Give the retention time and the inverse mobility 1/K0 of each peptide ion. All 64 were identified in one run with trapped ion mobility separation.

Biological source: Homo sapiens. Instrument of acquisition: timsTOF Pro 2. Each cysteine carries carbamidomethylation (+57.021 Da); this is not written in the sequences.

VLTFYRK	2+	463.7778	16.2	0.837
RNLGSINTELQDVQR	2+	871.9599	23.7	1.088
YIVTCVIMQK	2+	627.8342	34.2	0.956
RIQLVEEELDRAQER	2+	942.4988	25.4	1.140
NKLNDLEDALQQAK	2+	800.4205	33.2	1.100
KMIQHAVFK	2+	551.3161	10.1	0.905
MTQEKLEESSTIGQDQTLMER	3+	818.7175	25.4	0.954
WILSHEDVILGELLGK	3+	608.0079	59.8	0.842
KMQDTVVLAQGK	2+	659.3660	14.9	0.970
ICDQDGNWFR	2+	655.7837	26.5	0.945
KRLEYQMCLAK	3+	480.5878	15.8	0.797
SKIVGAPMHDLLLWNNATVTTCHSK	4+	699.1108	41.5	0.986
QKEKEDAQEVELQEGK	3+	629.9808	8.9	0.861
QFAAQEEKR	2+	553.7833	6.7	0.903
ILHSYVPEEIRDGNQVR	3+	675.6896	21.8	0.997
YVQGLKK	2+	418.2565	7.0	0.794
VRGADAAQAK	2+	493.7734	5.3	0.858
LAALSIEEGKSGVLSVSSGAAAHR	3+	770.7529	33.4	1.084
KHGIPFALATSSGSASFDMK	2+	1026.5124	36.0	1.237
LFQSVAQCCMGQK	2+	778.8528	22.5	1.039
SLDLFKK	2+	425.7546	22.1	0.783
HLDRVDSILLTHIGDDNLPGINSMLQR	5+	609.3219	54.5	0.927
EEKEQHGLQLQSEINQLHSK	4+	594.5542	22.6	0.909
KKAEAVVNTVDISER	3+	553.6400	15.3	0.865
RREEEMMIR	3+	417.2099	9.9	0.764
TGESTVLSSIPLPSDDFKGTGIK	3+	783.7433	50.8	0.936
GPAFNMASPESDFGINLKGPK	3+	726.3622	46.2	1.013
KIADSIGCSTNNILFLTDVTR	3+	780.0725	52.1	0.939
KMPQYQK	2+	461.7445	6.9	0.820
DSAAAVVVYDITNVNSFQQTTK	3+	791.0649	54.3	1.025
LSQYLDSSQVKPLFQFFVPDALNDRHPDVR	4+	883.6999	57.9	1.063
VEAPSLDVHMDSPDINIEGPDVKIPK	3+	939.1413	47.7	1.038
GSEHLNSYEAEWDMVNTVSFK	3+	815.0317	48.0	1.046
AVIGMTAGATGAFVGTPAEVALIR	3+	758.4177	56.9	1.072
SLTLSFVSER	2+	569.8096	38.6	0.912
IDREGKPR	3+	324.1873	0.4	0.692
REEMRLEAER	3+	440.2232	9.1	0.763
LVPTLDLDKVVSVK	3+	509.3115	47.2	0.845
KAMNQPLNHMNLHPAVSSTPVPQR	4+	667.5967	23.6	1.013
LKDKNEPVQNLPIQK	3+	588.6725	16.2	0.884
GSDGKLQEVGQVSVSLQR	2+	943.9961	26.5	1.151
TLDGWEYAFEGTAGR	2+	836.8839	45.8	1.071
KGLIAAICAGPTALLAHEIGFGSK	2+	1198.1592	57.0	1.341
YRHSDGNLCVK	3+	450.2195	7.2	0.794
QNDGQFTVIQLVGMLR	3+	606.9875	61.8	0.889
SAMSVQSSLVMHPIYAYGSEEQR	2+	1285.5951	41.7	1.360
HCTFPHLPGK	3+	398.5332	16.3	0.744
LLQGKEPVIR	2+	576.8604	16.2	0.952
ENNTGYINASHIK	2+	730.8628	13.4	1.048
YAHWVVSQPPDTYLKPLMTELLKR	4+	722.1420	57.7	0.968
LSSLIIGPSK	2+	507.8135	29.7	0.830
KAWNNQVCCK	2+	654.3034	8.3	0.954
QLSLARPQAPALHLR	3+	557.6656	30.2	0.863
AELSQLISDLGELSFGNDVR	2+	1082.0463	62.4	1.251
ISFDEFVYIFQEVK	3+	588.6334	62.8	0.854
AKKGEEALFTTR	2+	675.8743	12.2	0.992
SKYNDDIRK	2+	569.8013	6.1	0.895
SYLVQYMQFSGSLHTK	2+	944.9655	42.9	1.227
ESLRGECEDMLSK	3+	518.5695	16.2	0.796
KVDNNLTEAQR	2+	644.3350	7.8	0.952
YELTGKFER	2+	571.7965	16.8	0.919
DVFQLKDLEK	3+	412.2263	30.5	0.745
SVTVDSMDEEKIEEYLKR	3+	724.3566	38.0	0.974
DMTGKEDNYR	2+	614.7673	7.2	0.936